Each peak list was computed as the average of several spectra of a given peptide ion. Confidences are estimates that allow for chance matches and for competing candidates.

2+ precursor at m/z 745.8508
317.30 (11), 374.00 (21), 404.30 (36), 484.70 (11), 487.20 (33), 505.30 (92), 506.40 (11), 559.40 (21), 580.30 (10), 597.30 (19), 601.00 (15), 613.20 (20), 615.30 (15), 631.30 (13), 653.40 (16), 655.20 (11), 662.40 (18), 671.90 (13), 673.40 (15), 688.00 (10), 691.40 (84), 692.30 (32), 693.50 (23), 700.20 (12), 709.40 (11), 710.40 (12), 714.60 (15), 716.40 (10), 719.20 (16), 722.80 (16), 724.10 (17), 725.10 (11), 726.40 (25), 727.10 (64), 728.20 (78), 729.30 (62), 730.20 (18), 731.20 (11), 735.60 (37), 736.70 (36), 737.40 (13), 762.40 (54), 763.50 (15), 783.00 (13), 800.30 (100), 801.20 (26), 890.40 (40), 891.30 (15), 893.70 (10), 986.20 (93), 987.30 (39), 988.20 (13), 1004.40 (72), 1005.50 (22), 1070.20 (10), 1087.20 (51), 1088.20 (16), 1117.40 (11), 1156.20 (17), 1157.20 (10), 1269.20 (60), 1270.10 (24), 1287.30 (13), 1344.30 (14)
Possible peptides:
#1 C(pyrocam)TELNQAWTSLGK (very strong)
Modified residues: cyclised carbamidomethylation on C1 | Calculated mass: 1489.6871 Da | Bonds covered: 8 of 12 | Protein match: Spectrin alpha chain, non-erythrocytic 1 (Sptan1, P16086) | Position in protein: 1314-1326 | Protein's organism: Rattus norvegicus | Order not shown by the fragments: C1-E3, L11-K13
Fragment ions:
317.30 y3
404.30 y4
505.30 y5
691.40 y6
762.40 y7
890.40 y8
1004.40 y9
559.40 y10++
374.00 b3
487.20 b4
800.30 b7
506.40 y5 13C
692.30 y6 13C
763.50 y7 13C
801.20 b7 13C
891.30 y8 13C
1005.50 y9 13C

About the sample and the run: Sample origin: Rattus norvegicus. The method of fragmentation was CID. Fragments were measured at unit resolution, so match them within 0.5 m/z.